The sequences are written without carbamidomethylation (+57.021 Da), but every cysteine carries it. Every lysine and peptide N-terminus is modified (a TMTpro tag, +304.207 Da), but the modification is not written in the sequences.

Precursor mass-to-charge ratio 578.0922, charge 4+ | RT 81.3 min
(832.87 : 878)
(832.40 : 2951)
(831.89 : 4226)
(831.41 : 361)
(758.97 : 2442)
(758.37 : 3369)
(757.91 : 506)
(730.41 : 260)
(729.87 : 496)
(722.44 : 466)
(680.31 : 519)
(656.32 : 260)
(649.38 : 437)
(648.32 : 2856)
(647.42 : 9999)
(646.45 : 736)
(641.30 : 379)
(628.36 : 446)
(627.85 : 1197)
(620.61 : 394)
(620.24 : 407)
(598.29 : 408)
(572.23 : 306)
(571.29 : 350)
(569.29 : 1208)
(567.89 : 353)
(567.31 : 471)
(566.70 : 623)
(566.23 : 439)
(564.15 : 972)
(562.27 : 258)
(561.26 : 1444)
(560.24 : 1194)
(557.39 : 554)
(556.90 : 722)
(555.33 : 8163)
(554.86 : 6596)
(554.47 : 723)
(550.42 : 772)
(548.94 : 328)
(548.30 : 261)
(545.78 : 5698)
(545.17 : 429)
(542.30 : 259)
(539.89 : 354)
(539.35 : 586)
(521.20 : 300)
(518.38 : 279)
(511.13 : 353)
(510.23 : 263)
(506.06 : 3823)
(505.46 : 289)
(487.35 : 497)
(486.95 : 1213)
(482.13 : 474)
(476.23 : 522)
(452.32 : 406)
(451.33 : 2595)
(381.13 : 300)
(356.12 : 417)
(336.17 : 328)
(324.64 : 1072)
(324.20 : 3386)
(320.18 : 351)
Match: KFGEAIGM[+15.9949]GFPVK (99%)
Modifications: oxidation on M8; Molecular formula: C89[13C]21H176N18[15N]6O26S; Theoretical neutral mass: 2308.3435 Da; Share of listed intensity explained: 34%; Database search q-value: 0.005; From protein: General transcription factor II-I (GTF2I, P78347); Position in protein: 879-891
Annotated peaks:
324.20  y(3) 2+
451.33  y(1)
452.32  y(1) 13C
550.42  y(2)
627.85  b(6) 2+
647.42  y(3)
648.32  y(3) 13C
758.37  b(9) 2+
831.89  b(10) 2+

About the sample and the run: The sample is from Homo sapiens. The sample: strain: Ramos; material: cells; extract: streptavidin enrichment of probe-labelled proteins (protein-directed ABPP); method: TMT multiplex, MS3, Orbitrap; multiplexed conditions: DMSO or competitors FWG-1A, FWG-1B, FWG-2A, FWG-2B (50 µM, 3 h) followed by alkyne probes FWG-3A, FWG-3B, FWG-4A, FWG-4B (10 µM, 1 h); fraction: 10. Digestion of the proteins employed trypsin. Method used for fragmentation: CID. The fragment scans are low resolution (about ±0.5 m/z).